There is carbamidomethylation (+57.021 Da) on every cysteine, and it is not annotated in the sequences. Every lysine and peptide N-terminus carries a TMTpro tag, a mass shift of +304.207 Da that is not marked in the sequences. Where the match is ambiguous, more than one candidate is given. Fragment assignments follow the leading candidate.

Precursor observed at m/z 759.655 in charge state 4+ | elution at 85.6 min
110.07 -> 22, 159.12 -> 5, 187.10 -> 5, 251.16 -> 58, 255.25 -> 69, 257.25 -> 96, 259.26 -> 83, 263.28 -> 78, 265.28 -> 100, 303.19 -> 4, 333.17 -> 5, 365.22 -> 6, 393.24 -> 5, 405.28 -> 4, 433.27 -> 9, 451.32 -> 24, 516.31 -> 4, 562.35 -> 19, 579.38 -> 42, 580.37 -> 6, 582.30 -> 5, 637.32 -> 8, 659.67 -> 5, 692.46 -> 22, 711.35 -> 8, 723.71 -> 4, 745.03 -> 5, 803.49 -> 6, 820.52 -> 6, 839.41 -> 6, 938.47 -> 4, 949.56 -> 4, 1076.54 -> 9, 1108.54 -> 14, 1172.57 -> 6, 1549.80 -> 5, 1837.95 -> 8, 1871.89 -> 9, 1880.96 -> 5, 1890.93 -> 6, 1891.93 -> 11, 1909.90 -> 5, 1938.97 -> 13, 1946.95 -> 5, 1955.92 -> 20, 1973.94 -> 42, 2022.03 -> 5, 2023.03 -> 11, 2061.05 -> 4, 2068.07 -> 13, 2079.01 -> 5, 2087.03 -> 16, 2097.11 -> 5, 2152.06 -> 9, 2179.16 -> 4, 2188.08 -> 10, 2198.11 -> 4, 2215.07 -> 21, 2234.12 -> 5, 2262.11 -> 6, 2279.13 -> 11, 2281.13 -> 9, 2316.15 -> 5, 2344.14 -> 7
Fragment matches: y1 (451.32), y2 (579.38), y3 (692.46), y4 (820.52), y5 (949.56), b1 (433.27), b3 (711.35), b4 (839.41), b5 (938.47), b14 (1973.94), b15 (2087.03), b16(2+) (1108.54), b17 (2344.14), b17(2+) (1172.57), y2-NH3 (562.35), y4-NH3 (803.49), y16-H2O (2179.16), b2-CH4SO (516.31), b14-H2O (1955.92), b15-CH4SO (2023.03), b16-CH4SO (2152.06), a1 (405.28), imm. H (110.07)
Candidates, best first:
1. QM(ox)MQVDEHARPQTTLEQLQK (confidence 0.50)
2. QMM(ox)QVDEHARPQTTLEQLQK (confidence 0.45)
Positional isomers that this scan does not fully resolve.
Precursor neutral mass: 3034.591 Da

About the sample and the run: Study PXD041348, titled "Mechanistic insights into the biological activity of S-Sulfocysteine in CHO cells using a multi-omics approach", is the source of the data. Sample source (organism): Cricetulus griseus. Conditions of this sample: run type: fraction series; strain: CHO-K1 GS; material: cells; extract: tryptic peptides, high pH reversed-phase fraction; fraction: fraction 3. The protein sample was treated with trypsin for digestion. MS instrument: timsTOF Pro.